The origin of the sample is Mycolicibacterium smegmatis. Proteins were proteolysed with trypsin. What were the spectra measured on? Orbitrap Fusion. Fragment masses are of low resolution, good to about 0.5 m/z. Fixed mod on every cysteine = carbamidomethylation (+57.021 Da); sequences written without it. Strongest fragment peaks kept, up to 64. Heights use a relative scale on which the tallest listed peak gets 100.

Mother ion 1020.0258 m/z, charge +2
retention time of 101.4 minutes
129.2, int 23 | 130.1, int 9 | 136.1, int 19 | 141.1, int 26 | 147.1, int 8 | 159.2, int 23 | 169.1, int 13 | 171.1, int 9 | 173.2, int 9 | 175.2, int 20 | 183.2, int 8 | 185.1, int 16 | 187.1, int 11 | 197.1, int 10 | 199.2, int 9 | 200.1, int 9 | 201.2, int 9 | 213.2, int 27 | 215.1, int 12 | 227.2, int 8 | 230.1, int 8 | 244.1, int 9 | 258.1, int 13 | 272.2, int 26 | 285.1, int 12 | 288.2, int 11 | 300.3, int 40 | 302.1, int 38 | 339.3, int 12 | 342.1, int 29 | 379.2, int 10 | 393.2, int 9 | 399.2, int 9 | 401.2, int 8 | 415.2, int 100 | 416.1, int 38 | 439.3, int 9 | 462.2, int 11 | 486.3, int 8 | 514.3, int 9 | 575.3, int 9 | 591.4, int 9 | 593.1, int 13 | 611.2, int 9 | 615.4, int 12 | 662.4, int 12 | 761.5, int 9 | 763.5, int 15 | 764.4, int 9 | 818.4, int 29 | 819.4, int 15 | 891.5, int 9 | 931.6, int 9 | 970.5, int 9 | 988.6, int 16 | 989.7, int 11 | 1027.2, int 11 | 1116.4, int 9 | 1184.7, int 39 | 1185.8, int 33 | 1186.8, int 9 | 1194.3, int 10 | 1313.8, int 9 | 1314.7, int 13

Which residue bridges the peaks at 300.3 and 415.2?
The peaks are 114.9 apart, matching aspartate (D) with residue mass 115.0.

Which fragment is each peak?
[(175.2, "y1 +R"), (462.2, "y4 +TGE"), (575.3, "y5 +L"), (662.4, "y6 +S"), (761.5, "y7 +V"), (818.4, "y8 +G"), (931.6, "y9 +I"), (988.6, "y10 +G"), (1184.7, "y12 +PV"), (593.1, "y12++"), (1313.8, "y13 +E"), (763.5, "y15++ +PD"), (300.3, "b2 +IW"), (415.2, "b3 +D"), (514.3, "b4 +V"), (272.2, "a2"), (486.3, "a4"), (159.2, "immonium W"), (416.1, "b3 isotope"), (819.4, "y8 isotope"), (989.7, "y10 isotope"), (1185.8, "y12 isotope")]

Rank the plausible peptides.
{"IWDVPDEPVGIGVSLTGER": "very strong"}

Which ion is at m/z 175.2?
The peak at m/z 175.2 is y1: the last residue (R), charge 1+.